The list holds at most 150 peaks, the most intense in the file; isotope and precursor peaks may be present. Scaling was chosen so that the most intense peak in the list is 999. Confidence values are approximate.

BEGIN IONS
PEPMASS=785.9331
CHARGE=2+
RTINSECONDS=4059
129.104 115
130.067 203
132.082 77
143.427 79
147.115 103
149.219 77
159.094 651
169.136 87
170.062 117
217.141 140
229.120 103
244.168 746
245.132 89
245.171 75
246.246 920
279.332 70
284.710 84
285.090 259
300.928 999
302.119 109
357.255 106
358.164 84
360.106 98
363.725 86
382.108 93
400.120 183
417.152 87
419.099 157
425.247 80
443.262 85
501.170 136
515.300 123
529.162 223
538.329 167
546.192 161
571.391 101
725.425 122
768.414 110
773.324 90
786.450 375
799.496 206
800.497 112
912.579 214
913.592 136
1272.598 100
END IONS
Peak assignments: 147.115 is y1 +K, 244.168 is y2 +P, 357.255 is y3 +I, 571.391 is y5 +LT, 302.119 is b2 +WD, 417.152 is b3 +D, 546.192 is b4 +E, 129.104 is y1-H2O, 358.164 is internal-DEL, 159.094 is imm. W, 245.171 is y2 M+1
Sequence: WDDELLDILTIPK, probability 99%
Elemental formula: C73H115N15O23 | Monoisotopic mass: 1569.8290 Da | Backbone bonds with an ion: 7 of 12 | Protein match: Glycerol kinase (glpK, A0AAW9JWM7) | Location: 199-211 | Neutral mass: 1569.852 Da | Residues whose order the peaks leave open: W1-D2, L5-I8, L9-T10

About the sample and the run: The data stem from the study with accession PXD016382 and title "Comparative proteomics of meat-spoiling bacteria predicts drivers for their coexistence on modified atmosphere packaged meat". Sample conditions: material: bacterial cells; medium: meat simulation medium; time: exponential growth phase. Protease for the digest: trypsin. Spectra were acquired by HCD fragmentation; the instrument was Q Exactive HF-X.